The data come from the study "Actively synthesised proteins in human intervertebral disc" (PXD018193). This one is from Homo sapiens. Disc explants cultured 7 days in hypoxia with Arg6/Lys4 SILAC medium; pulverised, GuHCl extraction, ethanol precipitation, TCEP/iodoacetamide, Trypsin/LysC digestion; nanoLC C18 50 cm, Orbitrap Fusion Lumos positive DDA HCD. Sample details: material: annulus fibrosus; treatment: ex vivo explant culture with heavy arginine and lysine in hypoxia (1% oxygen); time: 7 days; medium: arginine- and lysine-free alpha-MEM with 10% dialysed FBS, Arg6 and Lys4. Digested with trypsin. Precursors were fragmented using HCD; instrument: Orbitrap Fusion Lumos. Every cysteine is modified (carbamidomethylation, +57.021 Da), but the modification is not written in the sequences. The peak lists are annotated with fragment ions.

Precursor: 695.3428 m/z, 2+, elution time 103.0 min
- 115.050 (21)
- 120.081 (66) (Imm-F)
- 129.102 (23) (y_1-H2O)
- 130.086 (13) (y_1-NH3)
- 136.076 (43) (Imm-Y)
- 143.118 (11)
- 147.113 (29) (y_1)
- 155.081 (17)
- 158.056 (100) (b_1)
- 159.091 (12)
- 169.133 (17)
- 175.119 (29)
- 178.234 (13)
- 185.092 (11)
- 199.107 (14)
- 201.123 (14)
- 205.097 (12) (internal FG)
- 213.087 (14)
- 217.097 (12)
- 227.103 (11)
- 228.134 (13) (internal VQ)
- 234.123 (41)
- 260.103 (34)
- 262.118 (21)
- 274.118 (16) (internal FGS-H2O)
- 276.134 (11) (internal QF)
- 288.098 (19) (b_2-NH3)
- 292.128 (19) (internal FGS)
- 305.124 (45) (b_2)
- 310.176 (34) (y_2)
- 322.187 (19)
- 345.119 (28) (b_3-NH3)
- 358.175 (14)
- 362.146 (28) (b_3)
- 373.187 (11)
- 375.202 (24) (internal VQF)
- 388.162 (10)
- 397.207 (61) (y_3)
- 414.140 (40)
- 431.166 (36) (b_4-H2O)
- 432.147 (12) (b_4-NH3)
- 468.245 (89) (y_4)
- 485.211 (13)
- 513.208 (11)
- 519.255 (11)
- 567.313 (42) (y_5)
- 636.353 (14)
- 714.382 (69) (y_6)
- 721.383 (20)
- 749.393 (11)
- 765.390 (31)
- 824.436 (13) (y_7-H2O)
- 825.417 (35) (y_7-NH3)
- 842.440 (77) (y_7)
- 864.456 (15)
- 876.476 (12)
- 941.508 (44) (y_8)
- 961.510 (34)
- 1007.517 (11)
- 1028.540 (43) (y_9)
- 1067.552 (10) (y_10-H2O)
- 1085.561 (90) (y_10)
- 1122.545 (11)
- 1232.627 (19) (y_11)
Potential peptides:
#1 [Carbamyl]-NFGSVQFVASYK (70%)
#2 another sequence or form (30%)